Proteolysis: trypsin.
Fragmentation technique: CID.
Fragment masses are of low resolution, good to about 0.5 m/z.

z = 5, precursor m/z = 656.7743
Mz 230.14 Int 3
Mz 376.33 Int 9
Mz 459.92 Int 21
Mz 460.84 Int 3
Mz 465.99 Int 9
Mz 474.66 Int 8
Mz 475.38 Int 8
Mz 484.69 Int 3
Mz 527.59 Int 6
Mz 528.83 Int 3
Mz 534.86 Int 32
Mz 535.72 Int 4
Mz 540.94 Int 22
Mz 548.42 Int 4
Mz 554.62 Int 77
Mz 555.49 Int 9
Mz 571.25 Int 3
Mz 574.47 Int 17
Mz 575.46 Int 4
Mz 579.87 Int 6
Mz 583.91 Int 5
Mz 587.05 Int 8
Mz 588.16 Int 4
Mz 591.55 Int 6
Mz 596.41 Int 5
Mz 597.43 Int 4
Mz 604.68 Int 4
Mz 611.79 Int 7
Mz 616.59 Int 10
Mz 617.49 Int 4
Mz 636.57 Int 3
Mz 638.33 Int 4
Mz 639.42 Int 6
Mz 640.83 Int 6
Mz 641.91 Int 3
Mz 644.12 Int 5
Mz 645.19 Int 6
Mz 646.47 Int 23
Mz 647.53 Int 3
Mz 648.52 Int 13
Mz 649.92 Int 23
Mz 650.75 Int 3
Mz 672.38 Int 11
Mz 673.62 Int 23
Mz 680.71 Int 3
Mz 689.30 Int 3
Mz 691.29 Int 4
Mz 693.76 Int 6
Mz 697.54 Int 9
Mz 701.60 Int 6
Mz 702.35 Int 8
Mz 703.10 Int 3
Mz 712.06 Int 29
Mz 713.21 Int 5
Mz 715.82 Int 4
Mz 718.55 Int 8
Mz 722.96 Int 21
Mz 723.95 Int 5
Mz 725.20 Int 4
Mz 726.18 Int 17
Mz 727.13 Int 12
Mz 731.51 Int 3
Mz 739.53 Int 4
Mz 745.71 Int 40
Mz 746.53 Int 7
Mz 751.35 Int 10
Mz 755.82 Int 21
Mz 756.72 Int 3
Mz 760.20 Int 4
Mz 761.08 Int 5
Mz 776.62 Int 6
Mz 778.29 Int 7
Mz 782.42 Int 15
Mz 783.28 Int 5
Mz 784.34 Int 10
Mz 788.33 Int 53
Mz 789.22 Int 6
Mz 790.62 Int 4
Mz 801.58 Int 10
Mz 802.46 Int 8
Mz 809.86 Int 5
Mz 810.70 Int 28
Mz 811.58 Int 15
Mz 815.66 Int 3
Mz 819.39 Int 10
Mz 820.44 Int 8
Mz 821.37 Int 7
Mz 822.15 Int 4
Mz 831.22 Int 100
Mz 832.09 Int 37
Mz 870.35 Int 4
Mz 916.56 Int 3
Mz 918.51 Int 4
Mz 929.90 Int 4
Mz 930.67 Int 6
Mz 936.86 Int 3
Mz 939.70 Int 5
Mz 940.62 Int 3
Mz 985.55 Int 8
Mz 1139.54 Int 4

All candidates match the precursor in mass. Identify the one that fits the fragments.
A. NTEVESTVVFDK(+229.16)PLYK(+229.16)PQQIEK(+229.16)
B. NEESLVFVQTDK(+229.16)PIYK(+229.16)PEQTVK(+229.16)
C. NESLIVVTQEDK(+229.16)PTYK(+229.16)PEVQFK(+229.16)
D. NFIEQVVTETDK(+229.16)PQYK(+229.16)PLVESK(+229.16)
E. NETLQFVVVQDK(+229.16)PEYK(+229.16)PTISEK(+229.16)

B (NEESLVFVQTDK(+229.16)PIYK(+229.16)PEQTVK(+229.16)). Matching the b and y ions to the spectrum gives 6 for A, 23 for B, 4 for C, 6 for D and 6 for E.

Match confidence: 99%
Peaks accounted for: 376.33 -> y1, 475.38 -> y2, 930.67 -> y6, 465.99 -> y6^2, 726.18 -> y8^2, 831.22 -> y10^2, 673.62 -> y11^3, 712.06 -> y12^3, 745.71 -> y13^3, 788.33 -> y14^3, 672.38 -> b6, 819.39 -> b7, 918.51 -> b8, 574.47 -> b10^2, 810.70 -> b12^2, 784.34 -> b16^3, 459.92 -> b8^2 or b4, 801.58 -> b12-18^2 or b7-18